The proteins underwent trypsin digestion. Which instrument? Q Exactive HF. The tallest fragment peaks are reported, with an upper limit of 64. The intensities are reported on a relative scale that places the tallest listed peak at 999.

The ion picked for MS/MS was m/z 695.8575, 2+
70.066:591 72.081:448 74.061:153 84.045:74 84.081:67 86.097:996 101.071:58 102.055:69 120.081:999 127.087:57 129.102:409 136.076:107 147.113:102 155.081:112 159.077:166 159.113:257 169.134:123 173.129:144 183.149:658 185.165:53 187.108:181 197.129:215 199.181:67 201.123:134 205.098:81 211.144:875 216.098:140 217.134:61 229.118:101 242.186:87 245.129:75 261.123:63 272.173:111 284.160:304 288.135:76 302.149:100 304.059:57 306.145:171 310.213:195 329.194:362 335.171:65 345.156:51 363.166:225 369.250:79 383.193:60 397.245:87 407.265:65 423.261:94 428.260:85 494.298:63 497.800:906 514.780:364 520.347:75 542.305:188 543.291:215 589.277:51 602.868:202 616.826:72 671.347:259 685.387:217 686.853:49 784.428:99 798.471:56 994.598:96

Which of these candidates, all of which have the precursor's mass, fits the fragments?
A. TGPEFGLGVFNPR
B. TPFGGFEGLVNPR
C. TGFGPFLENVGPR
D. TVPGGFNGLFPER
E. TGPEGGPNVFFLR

Candidate C.

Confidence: 0.99
Labelled peaks: 120.081: immonium F, 86.097: immonium L/I, 70.066: immonium P, 72.081: immonium V, 514.780: y9²⁺, 329.194: y3, 671.347: y6, 363.166: b4, 543.291: y10²⁺, 542.305: y5, 306.145: b3, 159.077: b2, 74.061: a1, 155.081: internal GP, 272.173: y2, 302.149: internal FGP, 784.428: y7, 428.260: y4, 205.098: internal GF, 288.135: b3-H2O, 245.129: internal PF, 84.045: immonium E-H2O, 616.826: y11²⁺, 102.055: immonium E, 335.171: a4, 217.134: internal PF-CO, 127.087: internal GP-CO, 345.156: b4-H2O, 589.277: b6-H2O, 686.853: precursor-H2O²⁺